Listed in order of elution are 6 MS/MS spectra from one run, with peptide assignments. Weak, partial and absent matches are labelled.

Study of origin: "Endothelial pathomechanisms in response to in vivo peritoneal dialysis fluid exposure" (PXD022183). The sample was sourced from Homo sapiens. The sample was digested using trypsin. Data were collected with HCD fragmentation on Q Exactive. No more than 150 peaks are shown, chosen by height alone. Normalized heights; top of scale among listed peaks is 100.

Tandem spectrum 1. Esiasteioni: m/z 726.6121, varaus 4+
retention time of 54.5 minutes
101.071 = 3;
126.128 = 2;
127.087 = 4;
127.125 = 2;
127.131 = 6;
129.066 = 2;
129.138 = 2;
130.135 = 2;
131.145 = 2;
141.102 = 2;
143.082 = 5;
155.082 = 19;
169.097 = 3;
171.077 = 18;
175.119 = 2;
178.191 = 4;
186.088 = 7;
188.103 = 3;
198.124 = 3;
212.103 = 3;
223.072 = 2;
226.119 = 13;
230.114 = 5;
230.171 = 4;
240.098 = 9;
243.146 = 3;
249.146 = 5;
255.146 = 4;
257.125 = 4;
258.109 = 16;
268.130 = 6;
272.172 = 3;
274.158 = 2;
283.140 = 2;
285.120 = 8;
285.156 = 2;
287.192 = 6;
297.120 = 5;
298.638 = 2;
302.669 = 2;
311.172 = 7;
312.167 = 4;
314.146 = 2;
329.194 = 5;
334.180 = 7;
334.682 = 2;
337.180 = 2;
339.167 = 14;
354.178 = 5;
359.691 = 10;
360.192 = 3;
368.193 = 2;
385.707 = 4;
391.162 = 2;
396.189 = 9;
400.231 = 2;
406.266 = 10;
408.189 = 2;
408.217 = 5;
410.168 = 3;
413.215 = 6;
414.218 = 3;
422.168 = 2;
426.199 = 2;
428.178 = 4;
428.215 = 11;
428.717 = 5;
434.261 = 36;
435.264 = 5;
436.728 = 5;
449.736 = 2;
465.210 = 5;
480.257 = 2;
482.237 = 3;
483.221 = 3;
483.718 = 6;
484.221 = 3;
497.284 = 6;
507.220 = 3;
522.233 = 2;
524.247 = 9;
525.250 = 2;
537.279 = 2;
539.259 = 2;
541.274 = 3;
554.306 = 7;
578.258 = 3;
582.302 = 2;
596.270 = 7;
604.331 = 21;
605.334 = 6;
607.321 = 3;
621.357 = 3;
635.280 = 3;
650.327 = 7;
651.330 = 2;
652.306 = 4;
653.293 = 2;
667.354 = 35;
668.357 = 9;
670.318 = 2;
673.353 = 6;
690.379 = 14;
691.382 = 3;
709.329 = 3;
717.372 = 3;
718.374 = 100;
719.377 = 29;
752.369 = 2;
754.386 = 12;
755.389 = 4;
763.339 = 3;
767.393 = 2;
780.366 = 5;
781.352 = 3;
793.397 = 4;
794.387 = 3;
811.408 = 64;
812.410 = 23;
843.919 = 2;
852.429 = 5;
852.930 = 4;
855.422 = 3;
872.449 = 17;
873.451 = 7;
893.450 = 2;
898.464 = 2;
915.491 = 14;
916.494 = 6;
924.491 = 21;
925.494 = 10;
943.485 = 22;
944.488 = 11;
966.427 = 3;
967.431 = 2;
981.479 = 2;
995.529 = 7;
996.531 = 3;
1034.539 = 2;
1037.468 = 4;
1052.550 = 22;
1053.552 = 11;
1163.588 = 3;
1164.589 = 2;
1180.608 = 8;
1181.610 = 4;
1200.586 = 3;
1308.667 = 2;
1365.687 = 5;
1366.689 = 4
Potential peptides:
#1 (tmt)-GFP(ox)GNPGAP(ox)GSP(ox)GPAGQQGAIGSP(ox)GPAGPR: 70%
Fragment matches:
ion	m/z
y1	175.119
y2	272.172
y3	329.194
y4	400.231
y5	497.284
y5 2+	249.146
y6	554.306
y7	667.354
y7 2+	334.180
y8	754.386
y9	811.408
y10	924.491
y11	995.529
y12	1052.550
y13	1180.608
y14	1308.667
y15	1365.687
y17 2+	767.393
y19 2+	852.429
b1	287.192
b2	434.261
b4	604.331
b5	718.374
b7	872.449
b8	943.485
b11	1200.586
y2-NH3	255.146
y3-NH3	312.167
y5-NH3	480.257
y6-NH3	537.279
y7-NH3	650.327
y9-H2O	793.397
y9-NH3	794.387
y12-H2O	1034.539
y13-NH3	1163.588
y19-NH3 2+	843.919
b7-NH3	855.422
a2	406.266
a5	690.379
a8	915.491
int(PG-CO)	127.087
int(GA)	129.066
int(PA-CO)	141.102
int(P(ox)G-CO)	143.082
int(PG)	155.082
int(PA)	169.097
int(P(ox)G)	171.077
int(GQ)	186.088
int(NP)	212.103
int(PGA)	226.119
int(P(ox)GS-H2O)	240.098
int(QQ)	257.125
int(P(ox)GS)	258.109
int(P(ox)GP)	268.130
int(GPAG)	283.140
int(P(ox)GN)	285.120
int(GQQ)	314.146
int(PGAP(ox))	339.167
int(PAGQ)	354.178
int(PGAP(ox)G)	396.189
int(P(ox)GSP(ox)G)	428.178
int(PAGQQ)	482.237
int(PGAP(ox)GS)	483.221
int(P(ox)GPAGQ)	524.247
int(PAGQQG)	539.259
Imm-Q	101.071
tag ion	230.171
tag reporter	126.128
tag reporter	127.125
tag reporter	127.131
tag reporter	129.138
tag reporter	130.135
tag reporter	131.145
y7 2+ isotope	334.682
b2 isotope	435.264
int(P(ox)GPAGQ) isotope	525.250
b4 isotope	605.334
y7-NH3 isotope	651.330
y7 isotope	668.357
a5 isotope	691.382
b5 isotope	719.377
y8 isotope	755.389
y9 isotope	812.410
y19 2+ isotope	852.930
b7 isotope	873.451
a8 isotope	916.494
y10 isotope	925.494
b8 isotope	944.488
y11 isotope	996.531
y12 isotope	1053.552
y13-NH3 isotope	1164.589
y13 isotope	1181.610
y15 isotope	1366.689

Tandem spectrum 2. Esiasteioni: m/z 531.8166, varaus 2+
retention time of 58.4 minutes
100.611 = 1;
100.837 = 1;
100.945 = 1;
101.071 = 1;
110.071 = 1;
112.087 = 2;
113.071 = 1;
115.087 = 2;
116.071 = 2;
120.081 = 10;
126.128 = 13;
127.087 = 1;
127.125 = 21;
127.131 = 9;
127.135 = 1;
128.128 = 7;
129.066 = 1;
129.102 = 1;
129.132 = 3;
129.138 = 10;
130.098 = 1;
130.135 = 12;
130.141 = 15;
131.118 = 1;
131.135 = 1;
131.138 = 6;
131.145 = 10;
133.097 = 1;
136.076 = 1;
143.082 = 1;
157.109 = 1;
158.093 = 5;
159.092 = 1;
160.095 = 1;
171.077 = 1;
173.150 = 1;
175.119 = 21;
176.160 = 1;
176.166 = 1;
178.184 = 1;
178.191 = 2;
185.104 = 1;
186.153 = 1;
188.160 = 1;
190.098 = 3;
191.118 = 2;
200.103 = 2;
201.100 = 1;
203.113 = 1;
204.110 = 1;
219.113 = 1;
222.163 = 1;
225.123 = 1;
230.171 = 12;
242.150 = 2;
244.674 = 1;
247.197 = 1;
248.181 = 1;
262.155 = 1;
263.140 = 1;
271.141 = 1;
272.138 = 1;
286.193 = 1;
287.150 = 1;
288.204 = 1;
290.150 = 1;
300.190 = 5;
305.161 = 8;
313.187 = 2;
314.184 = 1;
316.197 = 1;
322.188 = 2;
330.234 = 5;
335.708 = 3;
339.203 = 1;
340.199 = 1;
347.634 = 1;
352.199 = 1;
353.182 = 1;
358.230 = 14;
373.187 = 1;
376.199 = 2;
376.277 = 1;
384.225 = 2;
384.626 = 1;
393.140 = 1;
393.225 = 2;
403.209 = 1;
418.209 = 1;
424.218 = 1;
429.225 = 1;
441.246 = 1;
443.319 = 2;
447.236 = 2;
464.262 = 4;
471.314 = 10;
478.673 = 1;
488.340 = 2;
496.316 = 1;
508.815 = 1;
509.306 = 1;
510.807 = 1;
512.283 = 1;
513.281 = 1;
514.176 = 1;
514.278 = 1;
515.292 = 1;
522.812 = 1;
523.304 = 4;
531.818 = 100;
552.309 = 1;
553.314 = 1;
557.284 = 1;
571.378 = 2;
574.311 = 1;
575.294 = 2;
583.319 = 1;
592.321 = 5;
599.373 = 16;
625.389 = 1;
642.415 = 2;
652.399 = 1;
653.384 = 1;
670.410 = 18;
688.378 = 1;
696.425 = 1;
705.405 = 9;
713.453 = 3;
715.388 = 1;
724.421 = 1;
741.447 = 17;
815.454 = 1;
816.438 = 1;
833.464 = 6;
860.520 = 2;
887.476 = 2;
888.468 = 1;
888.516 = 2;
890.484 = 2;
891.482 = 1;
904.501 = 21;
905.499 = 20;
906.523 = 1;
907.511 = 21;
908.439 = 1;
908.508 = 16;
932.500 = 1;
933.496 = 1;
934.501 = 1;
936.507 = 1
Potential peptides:
#1 (tmt)-GALQAAFR: 99%
Modifications: a TMT 6/10/11-plex tag on the N-terminus; Formula: C45[13C]4H80N13[15N]O12; Calculated monoisotopic mass: 1061.6185 Da; Protein's organism: Homo sapiens; Peptide ends: one end was not made by the enzyme
Fragment matches:
ion	m/z
y1	175.119
y2	322.188
y3	393.225
y4	464.262
y5	592.321
y6	705.405
b2	358.230
b3	471.314
b4	599.373
b5	670.410
b6	741.447
b7	888.516
y1-H2O	157.109
y1-NH3	158.093
y2-NH3	305.161
y3-NH3	376.199
y4-NH3	447.236
y5-NH3	575.294
y6-NH3	688.378
b5-H2O	652.399
b5-NH3	653.384
b6-NH3	724.421
a2	330.234
a3	443.319
a4	571.378
a5	642.415
a6	713.453
a7	860.520
precursor-H2O 2+	522.812
precursor-NH3 2+	523.304
precursor 2+	531.818
int(AA-CO)	115.087
int(AA)	143.082
int(AF-CO)	191.118
int(QA)	200.103
int(AF)	219.113
int(LQ)	242.150
int(QAA)	271.141
int(AAF)	290.150
int(ALQ)	313.187
int(ALQA)	384.225
int(QAAF)	418.209
Imm-Q	101.071
Imm-R-NH3	112.087
Imm-F	120.081
tag ion	230.171
tag reporter	126.128
tag reporter	127.125
tag reporter	127.131
tag reporter	127.135
tag reporter	128.128
tag reporter	129.132
tag reporter	129.138
tag reporter	130.135
tag reporter	130.141
tag reporter	131.135
tag reporter	131.138
tag reporter	131.145

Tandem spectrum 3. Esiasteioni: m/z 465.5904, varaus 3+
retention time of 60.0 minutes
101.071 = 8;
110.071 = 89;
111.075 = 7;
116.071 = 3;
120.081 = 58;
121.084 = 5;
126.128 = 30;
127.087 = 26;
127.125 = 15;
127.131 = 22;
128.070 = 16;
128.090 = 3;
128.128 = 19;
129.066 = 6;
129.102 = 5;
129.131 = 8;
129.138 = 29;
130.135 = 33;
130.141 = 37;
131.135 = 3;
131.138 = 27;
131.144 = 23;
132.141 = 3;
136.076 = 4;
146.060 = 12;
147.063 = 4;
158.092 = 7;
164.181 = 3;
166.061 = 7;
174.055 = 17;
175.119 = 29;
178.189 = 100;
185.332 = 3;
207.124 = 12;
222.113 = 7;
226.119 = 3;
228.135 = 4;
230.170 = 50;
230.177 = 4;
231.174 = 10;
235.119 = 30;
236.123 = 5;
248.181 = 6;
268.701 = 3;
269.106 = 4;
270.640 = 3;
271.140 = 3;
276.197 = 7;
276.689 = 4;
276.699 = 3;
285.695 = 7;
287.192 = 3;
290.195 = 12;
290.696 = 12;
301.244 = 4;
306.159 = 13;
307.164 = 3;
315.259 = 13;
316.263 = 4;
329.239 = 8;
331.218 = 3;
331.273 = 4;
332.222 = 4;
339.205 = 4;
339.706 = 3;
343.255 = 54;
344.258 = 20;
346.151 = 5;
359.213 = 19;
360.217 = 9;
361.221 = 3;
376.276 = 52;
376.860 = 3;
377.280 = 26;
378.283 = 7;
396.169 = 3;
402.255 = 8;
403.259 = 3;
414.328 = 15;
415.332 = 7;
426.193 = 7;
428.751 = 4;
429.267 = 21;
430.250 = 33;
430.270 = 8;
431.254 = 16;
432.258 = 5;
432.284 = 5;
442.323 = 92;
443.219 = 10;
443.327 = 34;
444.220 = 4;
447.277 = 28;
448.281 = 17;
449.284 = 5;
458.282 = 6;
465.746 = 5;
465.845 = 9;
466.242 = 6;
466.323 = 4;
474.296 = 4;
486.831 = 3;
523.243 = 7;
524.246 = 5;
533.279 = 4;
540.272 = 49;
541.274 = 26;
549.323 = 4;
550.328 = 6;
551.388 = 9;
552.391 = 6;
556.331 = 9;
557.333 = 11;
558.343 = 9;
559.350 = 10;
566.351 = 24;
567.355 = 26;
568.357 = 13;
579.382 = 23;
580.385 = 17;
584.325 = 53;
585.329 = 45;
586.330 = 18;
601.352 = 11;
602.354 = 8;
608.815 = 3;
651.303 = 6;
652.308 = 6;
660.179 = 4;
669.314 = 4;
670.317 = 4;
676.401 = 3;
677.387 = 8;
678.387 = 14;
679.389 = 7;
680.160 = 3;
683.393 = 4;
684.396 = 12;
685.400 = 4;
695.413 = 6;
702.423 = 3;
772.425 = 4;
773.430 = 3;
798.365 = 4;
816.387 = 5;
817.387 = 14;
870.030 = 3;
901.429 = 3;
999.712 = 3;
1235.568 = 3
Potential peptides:
#1 (tmt)-LVHFEPHMR: 99%
Modifications: a TMT 6/10/11-plex tag on the N-terminus; Formula: C61[13C]4H100N17[15N]O14S; Calculated monoisotopic mass: 1393.7492 Da; Protein's organism: Homo sapiens
Fragment matches:
ion	m/z
y1	175.119
y2	306.159
y3	443.219
y3 2+	222.113
y4	540.272
y4 2+	270.640
y5	669.314
y6	816.387
b1	343.255
b2	442.323
b3	579.382
b3 2+	290.195
y1-NH3	158.092
y3-NH3	426.193
y4-NH3	523.243
y5-H2O	651.303
y6-H2O	798.365
a1	315.259
a2	414.328
a3	551.388
Imm-H	110.071
Imm-F	120.081
tag ion	230.170
tag reporter	126.128
tag reporter	127.125
tag reporter	127.131
tag reporter	128.128
tag reporter	129.131
tag reporter	129.138
tag reporter	130.135
tag reporter	130.141
tag reporter	131.135
tag reporter	131.138
tag reporter	131.144
Imm-H isotope	111.075
Imm-F isotope	121.084
tag reporter isotope	132.141
tag ion isotope	231.174
y2 isotope	307.164
a1 isotope	316.263
b1 isotope	344.258
a2 isotope	415.332
b2 isotope	443.327
y3 isotope	444.220
y4-NH3 isotope	524.246
y4 isotope	541.274
a3 isotope	552.391
b3 isotope	580.385
y5 isotope	670.317

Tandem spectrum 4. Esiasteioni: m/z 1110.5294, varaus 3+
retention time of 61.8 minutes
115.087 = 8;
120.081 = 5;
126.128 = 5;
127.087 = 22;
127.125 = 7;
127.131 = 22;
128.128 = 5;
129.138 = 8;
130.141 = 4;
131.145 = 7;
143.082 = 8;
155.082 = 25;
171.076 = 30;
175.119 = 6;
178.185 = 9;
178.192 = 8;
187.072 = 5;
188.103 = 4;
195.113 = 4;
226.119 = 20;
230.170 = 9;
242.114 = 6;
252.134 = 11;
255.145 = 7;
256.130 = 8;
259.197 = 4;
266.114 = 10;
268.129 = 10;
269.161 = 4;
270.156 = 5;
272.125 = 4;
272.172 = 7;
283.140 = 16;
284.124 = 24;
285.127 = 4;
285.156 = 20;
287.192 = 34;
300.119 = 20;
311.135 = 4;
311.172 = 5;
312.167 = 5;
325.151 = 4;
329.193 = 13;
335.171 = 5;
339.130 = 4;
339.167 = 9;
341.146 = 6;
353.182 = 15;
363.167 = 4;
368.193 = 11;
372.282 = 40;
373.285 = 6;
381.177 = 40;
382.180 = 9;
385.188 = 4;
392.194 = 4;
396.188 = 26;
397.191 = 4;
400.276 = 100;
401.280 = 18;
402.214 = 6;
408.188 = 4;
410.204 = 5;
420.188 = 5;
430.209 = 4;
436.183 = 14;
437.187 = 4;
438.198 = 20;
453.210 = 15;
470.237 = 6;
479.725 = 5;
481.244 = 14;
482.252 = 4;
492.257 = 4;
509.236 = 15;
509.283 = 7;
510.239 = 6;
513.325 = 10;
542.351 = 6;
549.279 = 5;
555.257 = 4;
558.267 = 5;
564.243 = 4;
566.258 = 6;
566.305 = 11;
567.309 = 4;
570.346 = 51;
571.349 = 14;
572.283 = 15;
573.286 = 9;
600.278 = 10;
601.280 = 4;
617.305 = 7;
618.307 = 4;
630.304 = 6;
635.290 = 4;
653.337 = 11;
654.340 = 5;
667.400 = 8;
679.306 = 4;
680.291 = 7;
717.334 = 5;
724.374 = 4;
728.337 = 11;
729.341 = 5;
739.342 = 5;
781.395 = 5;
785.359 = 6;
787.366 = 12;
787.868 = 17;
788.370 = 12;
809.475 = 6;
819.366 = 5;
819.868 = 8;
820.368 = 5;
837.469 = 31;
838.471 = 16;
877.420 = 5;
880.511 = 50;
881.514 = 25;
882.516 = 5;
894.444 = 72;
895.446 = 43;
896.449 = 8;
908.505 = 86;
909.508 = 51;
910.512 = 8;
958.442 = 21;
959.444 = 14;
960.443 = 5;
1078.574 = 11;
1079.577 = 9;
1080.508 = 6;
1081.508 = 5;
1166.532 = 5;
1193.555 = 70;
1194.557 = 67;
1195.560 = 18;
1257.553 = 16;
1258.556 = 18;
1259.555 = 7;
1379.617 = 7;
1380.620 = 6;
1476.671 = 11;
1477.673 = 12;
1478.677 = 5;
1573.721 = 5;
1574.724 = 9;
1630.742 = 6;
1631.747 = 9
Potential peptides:
#1 (tmt)-GLP(ox)GPP(ox)GAP(ox)GPQGFQGPPGEP(ox)GEP(ox)GASGPM(ox)GPR: 45%
#2 (tmt)-GLP(ox)GPP(ox)GAP(ox)GPQGFQGPPGEP(ox)GEP(ox)GASGP(ox)MGPR: 30%
The doubt is over which residue is modified.
Fragment matches, assuming the first:
ion	m/z
y1	175.119
y2	272.172
y3	329.193
y6	630.304
y7	717.334
y10	958.442
y10 2+	479.725
y13	1257.553
y17 2+	819.366
b1	287.192
b2	400.276
b3	513.325
b4	570.346
b5	667.400
b7	837.469
b8	908.505
b10	1078.574
y2-NH3	255.145
y3-NH3	312.167
y5-CH4SO	509.283
y6-CH4SO	566.305
y7-CH4SO	653.337
y8-CH4SO	724.374
y9-CH4SO	781.395
y10-CH4SO	894.444
y12-CH4SO	1080.508
y12-NH3 2+	564.243
y13-CH4SO	1193.555
y15-CH4SO	1379.617
y16-CH4SO	1476.671
y17-CH4SO	1573.721
y17-CH4SO 2+	787.366
y18-CH4SO	1630.742
a1	259.197
a2	372.282
a4	542.351
a7	809.475
a8	880.511
int(P(ox)GA)	242.114
int(GPP)	252.134
int(PGE-H2O)	266.114
int(P(ox)GP)	268.129
int(GPQ)	283.140
int(PGE)	284.124
int(GEP(ox))	300.119
int(GPP(ox)G)	325.151
int(PP(ox)GA)	339.167
int(P(ox)GPP(ox))	381.177
int(P(ox)GPQ)	396.188
int(PQGF)	430.209
int(P(ox)GPP(ox)G)	438.198
int(P(ox)GPQG)	453.210
int(P(ox)GPP(ox)GA)	509.236
int(PQGFQ)	558.267
int(P(ox)GPQGF)	600.278
Imm-F	120.081
tag ion	230.170
tag reporter	126.128
tag reporter	127.125
tag reporter	127.131
tag reporter	128.128
tag reporter	129.138
tag reporter	130.141
tag reporter	131.145
int(PGE) isotope	285.127
a2 isotope	373.285
int(P(ox)GPP(ox)) isotope	382.180
int(P(ox)GPQ) isotope	397.191
b2 isotope	401.280
int(P(ox)GPP(ox)GA) isotope	510.239
y6-CH4SO isotope	567.309
b4 isotope	571.349
int(P(ox)GPQGF) isotope	601.280
y7-CH4SO isotope	654.340
y17-CH4SO 2+ isotope	787.868
y17-CH4SO 2+ 2nd isotope	788.370
y17 2+ isotope	819.868
y17 2+ 2nd isotope	820.368
b7 isotope	838.471
a8 isotope	881.514
a8 2nd isotope	882.516
y10-CH4SO isotope	895.446
y10-CH4SO 2nd isotope	896.449
b8 isotope	909.508
b8 2nd isotope	910.512
y10 isotope	959.444
y10 2nd isotope	960.443
b10 isotope	1079.577
y12-CH4SO isotope	1081.508
y13-CH4SO isotope	1194.557
y13-CH4SO 2nd isotope	1195.560
y13 isotope	1258.556
y13 2nd isotope	1259.555
y15-CH4SO isotope	1380.620
y16-CH4SO isotope	1477.673
y16-CH4SO 2nd isotope	1478.677
y17-CH4SO isotope	1574.724
y18-CH4SO isotope	1631.747

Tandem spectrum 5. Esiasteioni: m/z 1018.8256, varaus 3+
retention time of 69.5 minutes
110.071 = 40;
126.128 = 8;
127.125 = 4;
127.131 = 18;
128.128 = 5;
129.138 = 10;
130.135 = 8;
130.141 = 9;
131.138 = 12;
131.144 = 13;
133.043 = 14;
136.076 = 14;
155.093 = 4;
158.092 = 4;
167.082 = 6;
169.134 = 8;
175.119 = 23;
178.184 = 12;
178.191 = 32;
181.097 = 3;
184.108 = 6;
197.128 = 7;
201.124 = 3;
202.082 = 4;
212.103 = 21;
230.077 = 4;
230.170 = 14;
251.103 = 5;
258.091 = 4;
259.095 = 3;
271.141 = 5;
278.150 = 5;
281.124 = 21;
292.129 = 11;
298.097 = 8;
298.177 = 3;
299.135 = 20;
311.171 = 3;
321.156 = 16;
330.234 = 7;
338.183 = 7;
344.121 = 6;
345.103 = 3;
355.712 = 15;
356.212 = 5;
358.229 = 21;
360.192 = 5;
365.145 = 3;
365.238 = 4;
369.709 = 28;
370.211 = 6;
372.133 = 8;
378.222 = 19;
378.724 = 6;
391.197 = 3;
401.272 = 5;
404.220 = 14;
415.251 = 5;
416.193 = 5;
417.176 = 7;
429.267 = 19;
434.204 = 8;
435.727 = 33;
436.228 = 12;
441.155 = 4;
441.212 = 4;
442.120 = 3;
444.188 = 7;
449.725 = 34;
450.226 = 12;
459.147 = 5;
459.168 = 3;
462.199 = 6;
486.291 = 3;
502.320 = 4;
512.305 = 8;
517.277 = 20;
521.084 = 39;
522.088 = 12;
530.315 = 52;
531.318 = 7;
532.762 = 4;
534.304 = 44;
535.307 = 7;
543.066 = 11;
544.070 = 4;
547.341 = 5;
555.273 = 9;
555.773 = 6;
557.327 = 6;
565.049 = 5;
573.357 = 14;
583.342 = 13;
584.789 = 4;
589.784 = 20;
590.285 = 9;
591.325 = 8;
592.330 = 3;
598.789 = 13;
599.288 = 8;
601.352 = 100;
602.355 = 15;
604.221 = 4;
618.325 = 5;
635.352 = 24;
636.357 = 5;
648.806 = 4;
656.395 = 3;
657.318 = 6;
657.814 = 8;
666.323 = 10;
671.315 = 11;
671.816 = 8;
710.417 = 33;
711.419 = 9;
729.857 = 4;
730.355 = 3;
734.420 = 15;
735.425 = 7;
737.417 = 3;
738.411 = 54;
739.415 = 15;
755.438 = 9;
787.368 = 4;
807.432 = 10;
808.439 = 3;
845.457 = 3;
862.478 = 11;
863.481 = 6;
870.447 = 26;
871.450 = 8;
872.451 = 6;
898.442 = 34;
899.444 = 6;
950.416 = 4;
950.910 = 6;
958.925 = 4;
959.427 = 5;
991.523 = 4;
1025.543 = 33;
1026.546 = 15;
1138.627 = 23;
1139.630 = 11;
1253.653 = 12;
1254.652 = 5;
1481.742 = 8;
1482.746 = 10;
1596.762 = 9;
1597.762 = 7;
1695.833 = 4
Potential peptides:
#1 (tmt)-QATAHC(cam)PNSYVN(deam)NNDIYQVTPVYR: 95%
Modifications: a TMT 6/10/11-plex tag on the N-terminus, carbamidomethylation on C6 and deamidation on N12; Formula: C130[13C]4H201N36[15N]O43S; Calculated monoisotopic mass: 3053.4504 Da; Protein's organism: Homo sapiens
Fragment matches:
ion	m/z
y1	175.119
y2	338.183
y4	534.304
y5	635.352
y6	734.420
y7	862.478
y8	1025.543
y9	1138.627
y10	1253.653
y12	1481.742
y13	1596.762
y14	1695.833
b1	358.229
b2	429.267
b3	530.315
b4	601.352
b5	738.411
b5 2+	369.709
b6	898.442
b6 2+	449.725
b8 2+	555.273
b9 2+	598.789
b11 2+	729.857
b12 2+	787.368
b15 2+	958.925
y1-NH3	158.092
y2-NH3	321.156
y4-NH3	517.277
y5-NH3	618.325
y7-NH3	845.457
b3-H2O	512.305
b4-H2O	583.342
b6-NH3 2+	441.212
b9-H2O 2+	589.784
b10-H2O 2+	671.315
b15-NH3 2+	950.416
a1	330.234
a2	401.272
a3	502.320
a4	573.357
a5	710.417
a6	870.447
int(PV-CO)	169.134
int(PN-CO)	184.108
int(PV)	197.128
int(VT)	201.124
int(NS)	202.082
int(PN)	212.103
int(N(deam)N)	230.077
int(SY)	251.103
int(C(cam)P)	258.091
int(PNS-H2O)	281.124
int(YQ)	292.129
int(HC(cam))	298.097
int(VTP)	298.177
int(PNS)	299.135
int(N(deam)NN)	344.121
int(PVY)	360.192
int(NSY)	365.145
int(C(cam)PN)	372.133
int(YQV)	391.197
int(N(deam)NND)	459.147
int(C(cam)PNS)	459.168
int(PNSY)	462.199
Imm-H	110.071
Imm-C(cam)	133.043
Imm-Y	136.076
tag ion	230.170
tag reporter	126.128
tag reporter	127.125
tag reporter	127.131
tag reporter	128.128
tag reporter	129.138
tag reporter	130.135
tag reporter	130.141
tag reporter	131.138
tag reporter	131.144
b5 2+ isotope	370.211
b6 2+ isotope	450.226
b3 isotope	531.318
y4 isotope	535.307
b8 2+ isotope	555.773
b9-H2O 2+ isotope	590.285
b9 2+ isotope	599.288
b4 isotope	602.355
y5 isotope	636.357
b10-H2O 2+ isotope	671.816
a5 isotope	711.419
b11 2+ isotope	730.355
y6 isotope	735.425
b5 isotope	739.415
y7 isotope	863.481
a6 isotope	871.450
a6 2nd isotope	872.451
b6 isotope	899.444
b15-NH3 2+ isotope	950.910
b15 2+ isotope	959.427
y8 isotope	1026.546
y9 isotope	1139.630
y10 isotope	1254.652
y12 isotope	1482.746
y13 isotope	1597.762

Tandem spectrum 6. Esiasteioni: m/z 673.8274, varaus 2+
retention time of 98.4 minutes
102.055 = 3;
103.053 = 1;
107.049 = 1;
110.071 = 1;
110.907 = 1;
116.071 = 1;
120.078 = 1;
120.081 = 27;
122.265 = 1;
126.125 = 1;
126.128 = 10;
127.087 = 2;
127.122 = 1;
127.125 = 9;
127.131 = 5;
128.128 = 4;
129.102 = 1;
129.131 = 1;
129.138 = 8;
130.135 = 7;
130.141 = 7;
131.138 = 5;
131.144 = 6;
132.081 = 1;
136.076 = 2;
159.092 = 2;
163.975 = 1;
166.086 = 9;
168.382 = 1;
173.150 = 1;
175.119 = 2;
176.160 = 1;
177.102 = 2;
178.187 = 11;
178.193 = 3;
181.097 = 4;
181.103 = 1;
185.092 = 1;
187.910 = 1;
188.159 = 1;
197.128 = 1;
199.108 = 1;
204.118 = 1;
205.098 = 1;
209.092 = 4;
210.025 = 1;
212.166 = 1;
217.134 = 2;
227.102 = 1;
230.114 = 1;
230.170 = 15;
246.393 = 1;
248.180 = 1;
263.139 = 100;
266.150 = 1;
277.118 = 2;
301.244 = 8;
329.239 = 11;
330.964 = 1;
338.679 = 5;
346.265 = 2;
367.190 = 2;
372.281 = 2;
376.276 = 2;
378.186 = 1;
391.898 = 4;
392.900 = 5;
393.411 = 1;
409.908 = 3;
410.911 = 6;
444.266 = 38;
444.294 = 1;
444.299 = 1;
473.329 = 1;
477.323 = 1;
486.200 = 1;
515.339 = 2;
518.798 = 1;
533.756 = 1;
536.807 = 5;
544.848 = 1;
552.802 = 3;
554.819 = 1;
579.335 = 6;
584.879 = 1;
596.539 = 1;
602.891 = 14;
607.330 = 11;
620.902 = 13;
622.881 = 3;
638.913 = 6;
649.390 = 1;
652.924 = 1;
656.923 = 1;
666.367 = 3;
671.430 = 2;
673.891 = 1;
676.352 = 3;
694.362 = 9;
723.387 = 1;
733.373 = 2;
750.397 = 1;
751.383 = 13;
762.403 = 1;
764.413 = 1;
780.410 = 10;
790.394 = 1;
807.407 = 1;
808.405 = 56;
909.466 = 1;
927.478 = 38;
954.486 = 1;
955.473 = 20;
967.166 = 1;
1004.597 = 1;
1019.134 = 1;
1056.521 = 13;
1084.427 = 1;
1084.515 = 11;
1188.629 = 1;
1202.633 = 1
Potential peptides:
#1 (tmt)-VDYSGGFEPF: 99%
Modifications: a TMT 6/10/11-plex tag on the N-terminus; Formula: C61[13C]4H88N11[15N]O19; Calculated monoisotopic mass: 1345.6393 Da; Protein's organism: Homo sapiens; Peptide ends: one end was not made by the enzyme
Fragment matches:
ion	m/z
y1	166.086
y2	263.139
b1	329.239
b2	444.266
b3	607.330
b4	694.362
b5	751.383
b6	808.405
b7	955.473
b8	1084.515
b4-H2O	676.352
b5-H2O	733.373
b6-H2O	790.394
a1	301.244
a3	579.335
a4	666.367
a5	723.387
a6	780.410
a7	927.478
a8	1056.521
int(GF-CO)	177.102
int(EP-CO)	199.108
int(GF)	205.098
int(EP-H2O)	209.092
int(EP)	227.102
int(FE)	277.118
Imm-E	102.055
Imm-F	120.081
Imm-Y	136.076
tag ion	230.170
tag reporter	126.125
tag reporter	126.128
tag reporter	127.122
tag reporter	127.125
tag reporter	127.131
tag reporter	128.128
tag reporter	129.131
tag reporter	129.138
tag reporter	130.135
tag reporter	130.141
tag reporter	131.138
tag reporter	131.144